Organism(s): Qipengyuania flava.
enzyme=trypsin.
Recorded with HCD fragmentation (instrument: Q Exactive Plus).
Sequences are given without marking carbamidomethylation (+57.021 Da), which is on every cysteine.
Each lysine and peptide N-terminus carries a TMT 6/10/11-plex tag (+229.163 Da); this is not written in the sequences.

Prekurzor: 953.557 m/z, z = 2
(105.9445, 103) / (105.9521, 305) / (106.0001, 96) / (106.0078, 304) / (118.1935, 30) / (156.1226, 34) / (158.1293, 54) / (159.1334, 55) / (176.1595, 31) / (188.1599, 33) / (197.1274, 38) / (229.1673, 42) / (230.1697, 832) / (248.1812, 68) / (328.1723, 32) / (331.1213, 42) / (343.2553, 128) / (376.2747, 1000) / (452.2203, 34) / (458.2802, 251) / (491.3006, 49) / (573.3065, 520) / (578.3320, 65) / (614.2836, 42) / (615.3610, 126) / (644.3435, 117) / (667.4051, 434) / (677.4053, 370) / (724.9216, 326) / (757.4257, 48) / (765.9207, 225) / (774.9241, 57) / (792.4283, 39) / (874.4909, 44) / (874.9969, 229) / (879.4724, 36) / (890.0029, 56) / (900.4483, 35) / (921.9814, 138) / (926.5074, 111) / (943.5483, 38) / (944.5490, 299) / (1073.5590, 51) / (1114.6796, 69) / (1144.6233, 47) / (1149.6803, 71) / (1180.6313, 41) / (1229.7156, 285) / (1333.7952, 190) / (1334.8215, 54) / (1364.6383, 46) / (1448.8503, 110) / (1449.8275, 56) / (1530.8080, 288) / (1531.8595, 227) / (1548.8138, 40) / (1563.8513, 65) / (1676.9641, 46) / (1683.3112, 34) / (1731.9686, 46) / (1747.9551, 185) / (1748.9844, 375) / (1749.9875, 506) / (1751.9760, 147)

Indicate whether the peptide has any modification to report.
Modifications to report: none.

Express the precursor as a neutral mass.
Applying (m/z − 1.00728) × 2 yields 1905.099 Da.

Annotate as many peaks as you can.
376.2747 y(1) +K; 491.3006 y(2) +D; 578.3320 y(3) +S; 677.4053 y(4) +V; 792.4283 y(5) +D; 1149.6803 y(6) +K; 1333.7952 y(8) +AL; 667.4051 y(8)++; 1448.8503 y(9) +D; 724.9216 y(9)++; 1563.8513 y(10) +D; 343.2553 b(1) +L; 458.2802 b(2) +D; 573.3065 b(3) +D; 644.3435 b(4) +A; 757.4257 b(5) +L; 1114.6796 b(6) +K; 1229.7156 b(7) +D; 615.3610 b(7)++; 765.9207 b(10)++ +VSD; 944.5490 p-H2O++; 230.1697 whole tag

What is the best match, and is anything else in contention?
LDDALKDVSDK
Confidence: 99%

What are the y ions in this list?
y1, y2, y3, y4, y5, y6, y8, y9 and y10.

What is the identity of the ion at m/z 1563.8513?
The peak at m/z 1563.8513 is assigned to y(10), which represents the last 10 residues (DDALKDVSDK), charge 1+.

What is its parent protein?
UDP-glucose 6-dehydrogenase (D0Y83_12550, A0A5P6NDJ2), residues 368 to 378.

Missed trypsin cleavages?
Count: 1. Location: after K6.